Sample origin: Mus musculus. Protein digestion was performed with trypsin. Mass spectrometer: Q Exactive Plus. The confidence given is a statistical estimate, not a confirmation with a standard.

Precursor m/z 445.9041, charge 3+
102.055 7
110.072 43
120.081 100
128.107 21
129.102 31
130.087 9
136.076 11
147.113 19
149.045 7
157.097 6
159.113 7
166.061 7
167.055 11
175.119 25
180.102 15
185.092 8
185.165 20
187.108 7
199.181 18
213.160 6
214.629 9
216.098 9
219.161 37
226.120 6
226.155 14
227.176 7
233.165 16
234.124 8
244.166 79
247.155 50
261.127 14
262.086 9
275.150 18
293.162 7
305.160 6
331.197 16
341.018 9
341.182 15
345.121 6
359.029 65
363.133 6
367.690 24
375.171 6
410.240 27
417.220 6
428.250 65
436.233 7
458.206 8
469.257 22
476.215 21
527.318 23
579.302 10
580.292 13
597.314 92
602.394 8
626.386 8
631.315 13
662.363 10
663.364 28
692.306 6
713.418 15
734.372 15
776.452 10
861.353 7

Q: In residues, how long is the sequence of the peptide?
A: The peptide has 12 residues.

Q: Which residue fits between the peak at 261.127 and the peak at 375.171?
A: A residue mass of 114.043, that of asparagine (N), matches the observed gap of 114.044.

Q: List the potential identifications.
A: IM[+15.9949]NTFSVVPSPK (prob. 0.99)

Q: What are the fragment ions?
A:
ion	m/z
y1	147.113
y2	244.166
y3	331.197
y4	428.250
y4++	214.629
y5	527.318
y6	626.386
y7	713.418
b2	261.127
b3	375.171
b4	476.215
y1-H2O	129.102
y1-NH3	130.087
y2-H2O	226.155
y3-H2O++	157.097
y4-H2O	410.240
b4-H2O	458.206
b6-H2O	692.306
int(M[+15.9949]NT-H2O)	345.121
int(M[+15.9949]NT)	363.133
F immonium	120.081

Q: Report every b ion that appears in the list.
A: b2, b3 and b4.

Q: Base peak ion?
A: That peak, m/z 120.081, is F immonium: the immonium ion of phenylalanine.